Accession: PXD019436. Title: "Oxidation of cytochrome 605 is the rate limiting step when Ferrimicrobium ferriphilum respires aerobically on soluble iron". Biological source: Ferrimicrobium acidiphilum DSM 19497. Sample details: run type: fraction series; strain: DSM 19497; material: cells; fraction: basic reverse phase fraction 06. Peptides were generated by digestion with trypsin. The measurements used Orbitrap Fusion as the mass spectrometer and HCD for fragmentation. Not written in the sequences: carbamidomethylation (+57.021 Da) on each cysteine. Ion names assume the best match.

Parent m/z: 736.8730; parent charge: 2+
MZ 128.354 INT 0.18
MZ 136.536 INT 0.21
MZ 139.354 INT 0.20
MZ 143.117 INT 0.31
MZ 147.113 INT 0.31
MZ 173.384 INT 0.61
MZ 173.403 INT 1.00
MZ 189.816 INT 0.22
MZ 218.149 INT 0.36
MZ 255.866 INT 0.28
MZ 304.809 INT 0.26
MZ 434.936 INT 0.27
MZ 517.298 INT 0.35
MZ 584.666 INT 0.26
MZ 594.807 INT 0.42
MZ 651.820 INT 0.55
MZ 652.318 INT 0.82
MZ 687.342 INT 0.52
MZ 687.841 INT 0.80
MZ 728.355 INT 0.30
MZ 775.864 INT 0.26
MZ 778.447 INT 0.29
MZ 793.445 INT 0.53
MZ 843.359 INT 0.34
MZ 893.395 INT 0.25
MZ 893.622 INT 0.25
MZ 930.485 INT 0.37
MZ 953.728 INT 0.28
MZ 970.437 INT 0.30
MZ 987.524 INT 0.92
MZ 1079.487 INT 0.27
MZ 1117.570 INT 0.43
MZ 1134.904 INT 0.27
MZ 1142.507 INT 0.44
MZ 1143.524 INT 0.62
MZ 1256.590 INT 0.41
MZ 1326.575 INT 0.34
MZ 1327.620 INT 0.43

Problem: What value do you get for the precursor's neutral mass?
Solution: That works out to 1471.731 Da: (m/z − 1.00728) × 2.

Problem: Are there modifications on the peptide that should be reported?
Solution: The answer is no.

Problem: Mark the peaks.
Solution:
a2+	143.117
y1+	147.113
y2+	218.149
y5+	517.298
y12++	651.820
y12++ isotope	652.318
y13++	687.342
y13++ isotope	687.841
prec-NH3++	728.355
y7+	793.445
b8+	843.359
y9+	987.524
b11+	1142.507

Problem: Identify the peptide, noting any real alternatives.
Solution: {"VADAEGHYLGELAK": "99%"}

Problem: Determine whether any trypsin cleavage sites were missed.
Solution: Missed sites: 0.

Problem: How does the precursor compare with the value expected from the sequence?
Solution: Taking 736.8726 as the calculated m/z, the error equals +0.5 ppm.

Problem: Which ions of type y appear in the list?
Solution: y1, y2, y5, y7, y9, y12 and y13.